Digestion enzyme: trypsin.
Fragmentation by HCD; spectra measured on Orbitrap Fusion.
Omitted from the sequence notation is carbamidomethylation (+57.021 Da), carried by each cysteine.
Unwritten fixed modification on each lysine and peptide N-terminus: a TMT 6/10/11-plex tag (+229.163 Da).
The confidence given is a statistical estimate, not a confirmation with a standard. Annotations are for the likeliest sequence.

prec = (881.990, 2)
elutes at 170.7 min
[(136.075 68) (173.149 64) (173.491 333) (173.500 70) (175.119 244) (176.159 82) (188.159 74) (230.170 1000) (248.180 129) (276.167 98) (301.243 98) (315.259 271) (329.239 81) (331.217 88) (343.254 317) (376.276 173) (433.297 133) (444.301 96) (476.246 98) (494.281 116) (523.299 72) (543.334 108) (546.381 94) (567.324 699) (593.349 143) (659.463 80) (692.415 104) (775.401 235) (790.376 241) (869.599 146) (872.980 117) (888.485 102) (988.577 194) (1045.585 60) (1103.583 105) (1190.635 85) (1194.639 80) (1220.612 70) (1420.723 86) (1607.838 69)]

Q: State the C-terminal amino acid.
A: The residue is arginine (R).

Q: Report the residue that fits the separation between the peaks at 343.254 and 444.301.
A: Measured gap 101.047 versus residue mass 101.048: a match to threonine (T).

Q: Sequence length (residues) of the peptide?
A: Residue count: 14.

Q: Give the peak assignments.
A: 175.119 y1 +R | 988.577 y9 | 1190.635 y11 +SD | 1420.723 y13 +TE | 343.254 b1 +I | 444.301 b2 +T | 775.401 b5 +ESD | 888.485 b6 +L | 1103.583 b8 +SQ | 315.259 a1 | 872.980 precursor-H2O++ | 230.170 tag ion

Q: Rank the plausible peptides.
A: ITESDLSQLTASIR
Confidence: 99%
Lower-ranked matches: -

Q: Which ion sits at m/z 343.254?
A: m/z 343.254 is labelled b1, which refers to the first residue (I), charge 1+.

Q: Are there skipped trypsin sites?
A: Missed sites: 0.

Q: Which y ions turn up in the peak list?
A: y1, y9, y11 and y13.

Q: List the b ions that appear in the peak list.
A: b1, b2, b5, b6 and b8.